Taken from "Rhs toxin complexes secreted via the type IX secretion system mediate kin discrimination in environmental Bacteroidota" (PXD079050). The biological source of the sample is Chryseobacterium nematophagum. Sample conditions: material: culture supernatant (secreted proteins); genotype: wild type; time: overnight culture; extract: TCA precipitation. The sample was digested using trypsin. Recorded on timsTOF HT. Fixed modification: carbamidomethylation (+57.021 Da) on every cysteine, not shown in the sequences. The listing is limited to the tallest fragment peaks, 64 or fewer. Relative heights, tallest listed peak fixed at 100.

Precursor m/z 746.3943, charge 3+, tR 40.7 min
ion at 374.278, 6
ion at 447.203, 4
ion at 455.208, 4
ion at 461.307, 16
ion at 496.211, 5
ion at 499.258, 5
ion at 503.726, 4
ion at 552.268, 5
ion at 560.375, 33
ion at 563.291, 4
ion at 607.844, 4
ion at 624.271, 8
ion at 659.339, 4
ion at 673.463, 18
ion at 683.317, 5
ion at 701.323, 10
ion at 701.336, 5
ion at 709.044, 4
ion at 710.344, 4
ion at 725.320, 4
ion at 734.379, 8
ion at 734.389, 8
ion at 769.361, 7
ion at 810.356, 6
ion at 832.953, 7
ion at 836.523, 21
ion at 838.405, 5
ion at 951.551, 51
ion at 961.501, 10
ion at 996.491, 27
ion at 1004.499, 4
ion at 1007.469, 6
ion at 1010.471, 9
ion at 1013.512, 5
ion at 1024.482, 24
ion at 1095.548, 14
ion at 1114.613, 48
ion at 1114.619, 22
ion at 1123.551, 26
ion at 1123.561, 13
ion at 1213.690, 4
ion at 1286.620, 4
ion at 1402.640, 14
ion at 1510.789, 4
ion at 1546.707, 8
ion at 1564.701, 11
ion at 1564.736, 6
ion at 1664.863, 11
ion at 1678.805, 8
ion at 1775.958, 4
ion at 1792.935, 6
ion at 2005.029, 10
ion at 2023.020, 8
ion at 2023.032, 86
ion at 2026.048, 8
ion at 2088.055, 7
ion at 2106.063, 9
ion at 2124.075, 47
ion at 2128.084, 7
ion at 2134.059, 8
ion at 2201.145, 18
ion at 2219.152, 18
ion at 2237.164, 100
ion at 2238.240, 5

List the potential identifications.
{"LTTEQHQWVYDYIVSVKK": "99%"}

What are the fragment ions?
p+: 2237.164
y16+: 2023.032
y8+: 951.551
y9+: 1114.613
y17+: 2124.075
y5+: 560.375
a8+: 996.491
b9+: 1123.551
b8+: 1024.482
y7+: 836.523
y6+: 673.463
y4+: 461.307
y13+: 1664.863
b12+: 1564.701
y16-H2O+: 2005.029
y15++: 961.501
b11++: 701.323
y17-H2O+: 2106.063
b12-H2O+: 1546.707
y13++: 832.953
b8-NH3+: 1007.469
y3+: 374.278
y14+: 1792.935
b7+: 838.405
int. TEQH: 496.211
b10+: 1286.620
y12-NH3+: 1510.789
y10+: 1213.690
b6+: 710.344